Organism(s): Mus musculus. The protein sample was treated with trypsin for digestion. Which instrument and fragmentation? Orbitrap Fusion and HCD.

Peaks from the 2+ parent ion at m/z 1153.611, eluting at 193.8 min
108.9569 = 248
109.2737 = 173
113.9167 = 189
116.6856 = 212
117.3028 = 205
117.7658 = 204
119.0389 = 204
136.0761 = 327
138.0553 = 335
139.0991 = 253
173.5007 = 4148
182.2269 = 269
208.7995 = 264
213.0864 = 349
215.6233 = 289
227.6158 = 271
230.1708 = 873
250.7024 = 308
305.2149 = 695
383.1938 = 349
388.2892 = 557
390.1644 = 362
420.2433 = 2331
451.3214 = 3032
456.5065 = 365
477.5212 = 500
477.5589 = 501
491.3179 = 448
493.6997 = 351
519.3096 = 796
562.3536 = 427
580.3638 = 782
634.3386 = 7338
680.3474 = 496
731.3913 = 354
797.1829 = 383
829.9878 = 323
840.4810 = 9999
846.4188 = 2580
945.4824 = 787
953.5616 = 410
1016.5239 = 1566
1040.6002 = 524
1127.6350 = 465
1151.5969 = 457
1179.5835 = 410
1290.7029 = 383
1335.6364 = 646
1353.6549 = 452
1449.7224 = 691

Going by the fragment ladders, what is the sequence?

The neutral mass is 2305.207 Da for the 2+ precursor at m/z 1153.611.

y series | from C-terminus | start H2O + H+ (19.018):
y1 451.3214: +432.3036 = K(+304.21)
y2 580.3638: +129.0424 = E
y4 840.4810: +260.1172 = a gap that fits L/I + M(+15.99), or P + Y (order open)
y5 953.5616: +113.0806 = L/I
y6 1040.6002: +87.0386 = S
y7 1127.6350: +87.0348 = S
y8 1290.7029: +163.0679 = Y
The gap from the last y ion to the whole peptide (MH+) is 1015.51, which corresponds to an unassigned stretch

b series, N-terminal end first, starting from the mass of a proton (1.007):
b1 420.2433: +419.2360 = D with the terminal +304.21
b2 519.3096: +99.0663 = V
b3 634.3386: +115.0290 = D
b4 731.3913: +97.0527 = P
b5 846.4188: +115.0275 = D
b6 945.4824: +99.0636 = V
b7 1016.5239: +71.0415 = A
b8 1179.5835: +163.0596 = Y
b10 1353.6549: +174.0714 = a gap consistent with S + S

Reading, N- to C-terminus: (tmtpro)-DVDPDVAYSSL<gap 260.1172>EK(tmtpro) (unresolved stretches are given as masses). Mass does not tell L from I, so L stands for either.

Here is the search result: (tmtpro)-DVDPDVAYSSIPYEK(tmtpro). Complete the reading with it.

PY accounts for the 260.1172 gap (calc. 260.116).
Its calculated mass is 2305.197 Da, and the precursor gives 2305.207.

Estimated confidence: 0.99
Peak labels:
mz,ion
840.4810,y4
634.3386,b3
451.3214,y1
846.4188,b5
420.2433,b1
1016.5239,b7
519.3096,b2
945.4824,b6
580.3638,y2
305.2149,intact tag
1335.6364,b10-H2O
1040.6002,y6
1127.6350,y7
1151.5969,a8
1353.6549,b10
491.3179,a2
562.3536,y2-H2O
953.5616,y5
1179.5835,b8
1290.7029,y8
390.1644,int PYE
731.3913,b4
383.1938,int PDVA
213.0864,int DP
136.0761,imm. Y